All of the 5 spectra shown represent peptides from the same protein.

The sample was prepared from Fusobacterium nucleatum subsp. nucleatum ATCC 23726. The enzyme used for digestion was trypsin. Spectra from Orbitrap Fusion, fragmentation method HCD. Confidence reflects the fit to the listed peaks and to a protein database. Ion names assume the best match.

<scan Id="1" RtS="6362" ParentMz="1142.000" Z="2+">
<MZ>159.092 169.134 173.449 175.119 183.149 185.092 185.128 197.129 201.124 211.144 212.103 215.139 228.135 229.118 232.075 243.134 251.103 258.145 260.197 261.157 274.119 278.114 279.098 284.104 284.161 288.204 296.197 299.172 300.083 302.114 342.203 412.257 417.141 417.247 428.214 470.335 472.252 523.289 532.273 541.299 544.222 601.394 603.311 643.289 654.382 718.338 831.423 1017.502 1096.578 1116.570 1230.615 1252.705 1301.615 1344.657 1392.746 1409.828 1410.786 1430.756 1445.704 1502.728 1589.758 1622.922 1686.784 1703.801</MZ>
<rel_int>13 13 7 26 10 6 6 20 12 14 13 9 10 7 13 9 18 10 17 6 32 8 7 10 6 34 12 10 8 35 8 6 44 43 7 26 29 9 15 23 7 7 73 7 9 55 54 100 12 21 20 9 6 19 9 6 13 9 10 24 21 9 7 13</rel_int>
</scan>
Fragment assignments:
  1017.50 y8
  603.31 y5
  718.34 y6
  831.42 y7
  417.14 b3
  417.25 y3
  302.11 b2
  288.20 y2
  274.12 a2
  175.12 y1
  1502.73 y13
  1116.57 y9
  1589.76 y14
  1230.62 y10
  1344.66 y11
  251.10 int(DY-CO)
  532.27 y4
  1703.80 y15
  159.09 Imm-W
  201.12 int(LD-CO)
  284.10 b2-H2O
  1445.70 y12
  243.13 int(EL)
  215.14 int(EL-CO)
  278.11 int(YN)
  229.12 int(LD)
  279.10 int(DY)
  1686.78 y15-NH3
Ranking:
* DWDYNSGTNNVWLDADELR | 0.99

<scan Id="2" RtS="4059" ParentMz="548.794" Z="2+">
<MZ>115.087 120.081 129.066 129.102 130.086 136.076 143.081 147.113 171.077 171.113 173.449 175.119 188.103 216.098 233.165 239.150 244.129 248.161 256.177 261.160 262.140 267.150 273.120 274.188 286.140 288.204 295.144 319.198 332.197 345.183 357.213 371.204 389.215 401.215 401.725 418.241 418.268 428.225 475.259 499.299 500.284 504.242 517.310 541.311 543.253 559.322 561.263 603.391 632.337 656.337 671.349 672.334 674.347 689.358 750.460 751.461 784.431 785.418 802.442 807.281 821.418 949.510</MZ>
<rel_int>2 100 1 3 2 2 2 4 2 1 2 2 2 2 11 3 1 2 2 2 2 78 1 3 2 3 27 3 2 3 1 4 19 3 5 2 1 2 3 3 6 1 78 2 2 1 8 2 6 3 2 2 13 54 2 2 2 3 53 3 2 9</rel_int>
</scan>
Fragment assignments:
  120.08 Imm-F
  267.15 a2
  517.31 y4
  689.36 y6
  802.44 y7
  295.14 b2
  233.17 int(FI-CO)
  949.51 y8
  632.34 y5
  500.28 y4-NH3
  401.73 y7^2+
  371.20 int(DVR)
  147.11 y1
  785.42 y7-NH3
  129.10 y1-H2O
  499.30 y4-H2O
  401.22 y3-NH3
  345.18 y6^2+
  475.26 y8^2+
  671.35 y6-H2O
  256.18 int(VR)
  286.14 int(IGD)
  672.33 y6-NH3
  784.43 y7-H2O
  262.14 y2
  428.23 int(GDVR)
  418.24 y3
  130.09 y1-NH3
  261.16 int(FI)
  171.11 int(IG)
  244.13 y2-H2O
Ranking:
* FFIGDVRDK | 0.99

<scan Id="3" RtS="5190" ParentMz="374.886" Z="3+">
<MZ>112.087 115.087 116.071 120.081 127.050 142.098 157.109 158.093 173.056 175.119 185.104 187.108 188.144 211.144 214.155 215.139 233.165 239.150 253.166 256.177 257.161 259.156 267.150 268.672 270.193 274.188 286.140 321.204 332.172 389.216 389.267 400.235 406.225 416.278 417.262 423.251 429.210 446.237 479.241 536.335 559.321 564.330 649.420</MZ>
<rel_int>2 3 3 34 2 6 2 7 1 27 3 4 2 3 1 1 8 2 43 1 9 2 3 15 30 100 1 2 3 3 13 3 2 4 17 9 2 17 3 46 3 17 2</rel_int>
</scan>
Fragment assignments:
  274.19 y2
  536.34 a4
  253.17 b2-NH3
  120.08 Imm-F
  270.19 b2
  175.12 y1
  564.33 b4
  417.26 b3
  446.24 y4
  389.27 a3
  257.16 y2-NH3
  158.09 y1-NH3
  400.24 b3-NH3
  389.22 y3
  559.32 y5
  112.09 Imm-R-NH3
  429.21 y4-NH3
  157.11 y1-H2O
  256.18 y2-H2O
  173.06 int(GD)
  286.14 int(IGD)
Ranking:
* LRFFIGDVR | 0.99

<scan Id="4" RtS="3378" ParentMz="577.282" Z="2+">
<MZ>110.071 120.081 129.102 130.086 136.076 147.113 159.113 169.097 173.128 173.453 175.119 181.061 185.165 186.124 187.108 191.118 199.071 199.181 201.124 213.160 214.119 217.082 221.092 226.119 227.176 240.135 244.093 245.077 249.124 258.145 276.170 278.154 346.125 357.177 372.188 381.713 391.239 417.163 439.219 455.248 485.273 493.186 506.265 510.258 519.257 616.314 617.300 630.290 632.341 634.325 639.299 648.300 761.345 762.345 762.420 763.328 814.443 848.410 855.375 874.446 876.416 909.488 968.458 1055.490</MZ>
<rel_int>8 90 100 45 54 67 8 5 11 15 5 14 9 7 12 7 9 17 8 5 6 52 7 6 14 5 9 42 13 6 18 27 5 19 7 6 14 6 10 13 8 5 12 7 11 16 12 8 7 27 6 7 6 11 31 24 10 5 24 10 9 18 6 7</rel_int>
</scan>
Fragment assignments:
  129.10 y1-H2O
  120.08 Imm-F
  147.11 y1
  217.08 a2
  130.09 y1-NH3
  245.08 b2
  762.42 y6
  634.33 y5
  278.15 y2
  763.33 b6
  357.18 int(QDL)
  909.49 y7
  276.17 int(FK)
  616.31 y5-H2O
  391.24 y3
  455.25 y7^2+
  617.30 y5-NH3
  506.27 y4
  519.26 int(FKQD)
  244.09 int(QD)
  876.42 b7
  630.29 b5-H2O
  485.27 int(KQDL)
  372.19 int(KQD)
  648.30 b5
  381.71 y6^2+
Ranking:
* DEFKQDLMK | 0.99
Further peaks fit a co-eluting peptide: VSISEEAYEK, charge 2, m/z 577.78; its peaks: b2 187.11, y3 439.22, y4 510.26, y5 639.30, y7 855.38, y8 968.46, y9 1055.49

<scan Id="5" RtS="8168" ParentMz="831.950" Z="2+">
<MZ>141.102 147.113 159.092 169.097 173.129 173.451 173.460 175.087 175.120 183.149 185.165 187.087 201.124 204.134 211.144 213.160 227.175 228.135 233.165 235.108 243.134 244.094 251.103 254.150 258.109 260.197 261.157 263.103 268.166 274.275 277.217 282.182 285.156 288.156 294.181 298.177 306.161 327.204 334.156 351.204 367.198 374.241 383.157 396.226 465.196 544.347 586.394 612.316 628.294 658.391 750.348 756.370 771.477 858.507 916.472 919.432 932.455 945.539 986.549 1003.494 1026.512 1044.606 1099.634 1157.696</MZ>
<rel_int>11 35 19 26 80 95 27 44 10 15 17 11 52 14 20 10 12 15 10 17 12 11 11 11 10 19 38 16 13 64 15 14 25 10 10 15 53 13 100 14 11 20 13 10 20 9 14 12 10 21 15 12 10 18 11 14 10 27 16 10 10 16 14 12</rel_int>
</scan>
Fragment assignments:
  334.16 b2
  306.16 a2
  147.11 y1
  285.16 int(AVN)
  465.20 b3
  260.20 y2
  159.09 Imm-W
  986.55 y9
  1099.63 y10
  586.39 y5
  327.20 int(VNL)
Ranking:
* FWMVLDDAVNLVLK | 0.99
Further peaks fit a co-eluting peptide: SISPLSMYALASILVSSLNGLINK, charge 3, m/z 831.13; its peaks: b2 201.12, y2 261.16, b3 288.16, y3 374.24, y5 544.35, y6 658.39, y7 771.48, y8 858.51, y9 945.54, y10 1044.61, y11 1157.70

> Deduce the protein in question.
UDP-N-acetylglucosamine 4,6-dehydratase (pseB, D5RFG3).

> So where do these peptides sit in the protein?
DEFKQDLMK (39-47), LRFFIGDVR (62-70), FFIGDVRDK (64-72), FWMVLDDAVNLVLK (207-220), DWDYNSGTNNVWLDADELR (308-326).

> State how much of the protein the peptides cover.
53 of its 336 residues (16%).